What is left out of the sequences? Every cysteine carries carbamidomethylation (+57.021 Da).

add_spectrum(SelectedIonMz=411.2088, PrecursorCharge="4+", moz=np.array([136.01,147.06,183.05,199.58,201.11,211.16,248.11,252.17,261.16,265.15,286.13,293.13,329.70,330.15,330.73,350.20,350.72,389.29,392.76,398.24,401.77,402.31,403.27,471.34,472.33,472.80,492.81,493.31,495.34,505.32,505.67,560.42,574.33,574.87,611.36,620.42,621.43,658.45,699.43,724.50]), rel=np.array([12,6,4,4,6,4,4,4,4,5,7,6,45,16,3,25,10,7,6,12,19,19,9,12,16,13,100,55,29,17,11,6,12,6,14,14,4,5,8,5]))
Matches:
1) IRHYEIGDYPHNK | 0.99
Modified residues: none
Formula: C74H108N22O21
Monoisotopic mass: 1640.8059 Da
Precursor error: +0.1 ppm
Cleavages seen: 6 of 12
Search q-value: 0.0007
Protein: Ferredoxin (BAE27_00960, A0A1E7YR69)
Species: Acidithiobacillus caldus
Measured neutral mass: 1640.806 Da
Order not fixed by the main ion series: I1-E5, I6-D8
Peaks accounted for: b(8)^2 at 492.81, y(5)^2 at 329.70, y(4) at 495.34, b(5)^2 at 350.20, y(8)^2 at 472.33, imm(Y) at 136.01, y(3) at 398.24, b(9)^2 at 574.33, b(5) at 699.43, b(3)-H2O at 389.29, y(1) at 147.06, y(5) at 658.45, b(2)-H2O at 252.17, y(2) at 261.16

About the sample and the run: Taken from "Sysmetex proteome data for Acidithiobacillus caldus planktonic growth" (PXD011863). The biological material was derived from Acidithiobacillus caldus. Sample conditions: material: planktonic cells. The proteins were cleaved with trypsin. MS used: LTQ Orbitrap Elite. The fragment scans are low resolution (about ±0.5 m/z).